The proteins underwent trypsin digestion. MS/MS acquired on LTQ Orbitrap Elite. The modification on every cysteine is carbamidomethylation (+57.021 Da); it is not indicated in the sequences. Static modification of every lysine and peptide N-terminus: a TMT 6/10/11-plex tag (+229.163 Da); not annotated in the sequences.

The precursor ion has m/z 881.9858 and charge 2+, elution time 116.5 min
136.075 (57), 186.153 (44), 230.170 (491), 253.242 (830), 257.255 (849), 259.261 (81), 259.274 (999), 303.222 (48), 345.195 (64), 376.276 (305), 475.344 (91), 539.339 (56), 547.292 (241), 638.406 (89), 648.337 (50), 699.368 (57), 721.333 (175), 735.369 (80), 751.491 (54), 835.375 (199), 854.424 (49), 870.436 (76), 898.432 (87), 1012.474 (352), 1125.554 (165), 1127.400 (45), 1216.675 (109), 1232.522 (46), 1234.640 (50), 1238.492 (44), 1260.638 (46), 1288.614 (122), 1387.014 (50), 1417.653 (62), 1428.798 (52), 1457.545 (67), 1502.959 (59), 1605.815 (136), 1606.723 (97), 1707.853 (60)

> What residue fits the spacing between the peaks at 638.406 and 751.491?
Measured gap 113.085 versus residue mass 113.084: a match to leucine or isoleucine (L/I).

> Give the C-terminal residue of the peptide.
K = lysine.

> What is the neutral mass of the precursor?
M = (m/z − 1.00728) × 2 = 1761.957 Da.

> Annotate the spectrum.
y1 +K = 376.276; y2 +V = 475.344; y3 +Y = 638.406; y4 +L = 751.491; y8 = 1216.675; b3 +TTD = 547.292; b4 +T = 648.337; b5 +S = 735.369; b6 +Y = 898.432; b7 +N = 1012.474; b8 +L = 1125.554; b9 +Y = 1288.614; a1 = 303.222; a6 = 870.436; Y immonium = 136.075; cleaved tag = 230.170

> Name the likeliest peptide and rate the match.
TTDTSYNLYVK
Est. probability: 0.99
Competing matches: -